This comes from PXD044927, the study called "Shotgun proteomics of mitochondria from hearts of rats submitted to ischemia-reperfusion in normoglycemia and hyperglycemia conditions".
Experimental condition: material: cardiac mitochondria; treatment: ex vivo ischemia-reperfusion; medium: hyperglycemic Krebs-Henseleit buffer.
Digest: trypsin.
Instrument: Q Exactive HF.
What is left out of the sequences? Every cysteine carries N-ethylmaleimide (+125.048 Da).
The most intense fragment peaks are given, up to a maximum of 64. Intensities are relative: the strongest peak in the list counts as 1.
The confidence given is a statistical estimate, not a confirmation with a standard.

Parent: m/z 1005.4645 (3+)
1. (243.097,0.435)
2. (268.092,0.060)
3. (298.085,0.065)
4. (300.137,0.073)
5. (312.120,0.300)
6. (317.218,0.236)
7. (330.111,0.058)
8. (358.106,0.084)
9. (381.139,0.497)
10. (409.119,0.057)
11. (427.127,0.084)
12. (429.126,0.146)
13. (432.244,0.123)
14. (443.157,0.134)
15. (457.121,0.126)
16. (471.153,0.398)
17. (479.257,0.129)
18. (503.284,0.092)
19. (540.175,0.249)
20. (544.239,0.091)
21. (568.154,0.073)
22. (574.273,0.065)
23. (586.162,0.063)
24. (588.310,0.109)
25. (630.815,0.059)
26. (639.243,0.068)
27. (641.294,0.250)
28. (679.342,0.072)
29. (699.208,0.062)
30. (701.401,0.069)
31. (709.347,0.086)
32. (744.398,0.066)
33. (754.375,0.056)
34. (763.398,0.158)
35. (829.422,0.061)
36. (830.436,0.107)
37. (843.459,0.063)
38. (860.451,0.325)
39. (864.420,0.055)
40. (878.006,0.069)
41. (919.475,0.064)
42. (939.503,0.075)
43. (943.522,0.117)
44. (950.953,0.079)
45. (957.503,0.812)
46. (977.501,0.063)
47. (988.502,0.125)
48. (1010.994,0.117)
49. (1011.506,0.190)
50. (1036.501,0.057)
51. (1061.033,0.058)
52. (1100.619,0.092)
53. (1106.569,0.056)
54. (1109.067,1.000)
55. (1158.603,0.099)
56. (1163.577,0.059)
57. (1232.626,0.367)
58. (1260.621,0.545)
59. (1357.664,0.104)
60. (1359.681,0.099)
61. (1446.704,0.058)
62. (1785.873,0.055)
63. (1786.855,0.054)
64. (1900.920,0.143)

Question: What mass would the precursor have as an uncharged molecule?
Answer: In daltons, 3013.372, from (m/z − 1.00728) × 3.

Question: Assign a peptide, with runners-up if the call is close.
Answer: [Acetyl]-AECCVPVCQRPICIPPPYADLGK, probability 99%

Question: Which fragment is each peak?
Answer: 243.10 = b2, 317.22 = y3, 330.11 = internal-EC-CO, 358.11 = internal-EC, 429.13 = internal-CC-CO, 432.24 = y4, 443.16 = a3, 457.12 = internal-CC, 471.15 = b3, 479.26 = y9++, 503.28 = y5, 544.24 = internal-PPYAD, 568.15 = internal-ECC-H2O, 586.16 = internal-ECC, 641.29 = internal-PPPYAD, 699.21 = b4, 709.35 = internal-PVCQR, 763.40 = y7, 860.45 = y8, 957.50 = y9, 1010.99 = y16++, 1109.07 = y18++, 1158.60 = y19++

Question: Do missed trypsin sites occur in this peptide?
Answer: Zero.